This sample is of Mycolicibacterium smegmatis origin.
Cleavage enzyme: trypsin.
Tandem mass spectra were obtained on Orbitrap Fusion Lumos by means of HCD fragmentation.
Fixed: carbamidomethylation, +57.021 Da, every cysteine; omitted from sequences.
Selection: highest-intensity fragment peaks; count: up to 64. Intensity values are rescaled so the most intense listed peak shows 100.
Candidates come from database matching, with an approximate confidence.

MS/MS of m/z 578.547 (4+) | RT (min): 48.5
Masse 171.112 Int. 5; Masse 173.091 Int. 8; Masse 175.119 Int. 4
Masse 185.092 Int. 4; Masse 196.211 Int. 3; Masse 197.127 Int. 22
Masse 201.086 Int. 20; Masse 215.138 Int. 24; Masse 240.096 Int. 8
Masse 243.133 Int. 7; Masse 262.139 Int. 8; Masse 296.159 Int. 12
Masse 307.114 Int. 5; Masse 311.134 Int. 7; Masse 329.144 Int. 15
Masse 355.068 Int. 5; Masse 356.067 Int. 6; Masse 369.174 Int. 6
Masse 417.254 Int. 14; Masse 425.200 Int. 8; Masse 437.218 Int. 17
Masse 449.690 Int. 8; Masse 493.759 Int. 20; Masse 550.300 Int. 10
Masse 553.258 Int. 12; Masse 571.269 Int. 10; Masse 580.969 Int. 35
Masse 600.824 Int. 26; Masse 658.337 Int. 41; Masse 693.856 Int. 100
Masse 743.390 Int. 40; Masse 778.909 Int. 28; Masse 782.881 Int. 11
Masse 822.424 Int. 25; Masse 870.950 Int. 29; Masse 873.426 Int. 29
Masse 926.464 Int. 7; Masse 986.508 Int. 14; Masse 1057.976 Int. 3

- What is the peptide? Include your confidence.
  EIAEQPSAVADTLLGHFDKNR (firm)

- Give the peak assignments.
  171.112  internal-AV
173.091  internal-AE-28
175.119  y1
185.092  internal-PS
201.086  internal-AE
215.138  a2
243.133  b2
296.159  b3-18
311.134  internal-AEQ-18
329.144  internal-AEQ
417.254  y3
425.200  b4-18
437.218  y7^2
493.759  y8^2
550.300  y9^2
553.258  b5-18
571.269  b5
580.969  y16^3
600.824  y10^2
658.337  y11^2
693.856  y12^2
743.390  y13^2
778.909  y14^2
822.424  y15^2
870.950  y16^2
873.426  y7
926.464  y17-17^2
986.508  y8

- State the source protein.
  Glutamine--fructose-6-phosphate aminotransferase [isomerizing] (glmS, O68956), residues 272 to 292.

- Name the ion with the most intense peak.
  m/z 693.856 is due to y12^2, that is, the last 12 residues (ADTLLGHFDKNR), charge 2+.